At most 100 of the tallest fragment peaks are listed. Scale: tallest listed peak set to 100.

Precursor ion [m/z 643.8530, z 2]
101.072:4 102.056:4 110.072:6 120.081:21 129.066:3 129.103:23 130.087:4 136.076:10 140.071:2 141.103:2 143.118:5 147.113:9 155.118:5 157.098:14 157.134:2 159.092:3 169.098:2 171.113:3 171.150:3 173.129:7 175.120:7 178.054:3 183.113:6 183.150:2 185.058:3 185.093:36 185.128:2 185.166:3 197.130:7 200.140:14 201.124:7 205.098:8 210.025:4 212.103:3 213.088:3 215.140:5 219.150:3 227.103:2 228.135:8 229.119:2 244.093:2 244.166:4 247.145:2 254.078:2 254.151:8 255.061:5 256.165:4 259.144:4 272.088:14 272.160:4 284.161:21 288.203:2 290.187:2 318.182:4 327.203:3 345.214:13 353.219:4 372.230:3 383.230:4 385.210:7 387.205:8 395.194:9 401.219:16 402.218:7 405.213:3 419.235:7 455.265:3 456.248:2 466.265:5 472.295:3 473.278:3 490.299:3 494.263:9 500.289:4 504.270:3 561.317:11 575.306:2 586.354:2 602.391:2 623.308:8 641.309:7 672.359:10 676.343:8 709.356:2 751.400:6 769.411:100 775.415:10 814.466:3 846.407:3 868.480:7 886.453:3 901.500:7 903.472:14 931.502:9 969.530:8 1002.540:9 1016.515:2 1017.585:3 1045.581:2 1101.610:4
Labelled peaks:
147.113	y1+ +K
504.270	y4+ +EVE
575.306	y5+ +A
672.359	y6+ +P
769.411	y7+ +P
385.210	y7++
868.480	y8+ +V
969.530	y9+ +T
205.098	b2+ +FG
318.182	b3+ +I
419.235	b4+ +T
129.103	y1-H2O+
130.087	y1-NH3+
751.400	y7-H2O+
561.317	y11-H2O++
401.219	b4-H2O+
500.289	b5-H2O+
290.187	a3+
254.151	internal-GIT-H2O
272.160	internal-GIT
395.194	internal-PPAE
494.263	internal-PPAEV
623.308	internal-PPAEVE
102.056	immonium E
120.081	immonium F
Match: FGITVPPAEVEK
Confidence: very high, 99%
Molecular formula: C60H95N13O18 | Precursor error: -0.3 ppm | Backbone bonds with an ion: 8 of 11 | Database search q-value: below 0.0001 | Source protein: GS1 protein (FUG_LOCUS416579, A0A2H3GUV8) | Protein positions: 281-292 | Species: Gibberella zeae | Measured neutral mass: 1285.691 Da | Order not shown by the fragments: F1-G2, E9-E11

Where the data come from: Biological source: Fusarium graminearum. Experimental condition: extract: stress granule-enriched fraction. Proteins were cut into peptides with trypsin. For these measurements the instrument was Q Exactive.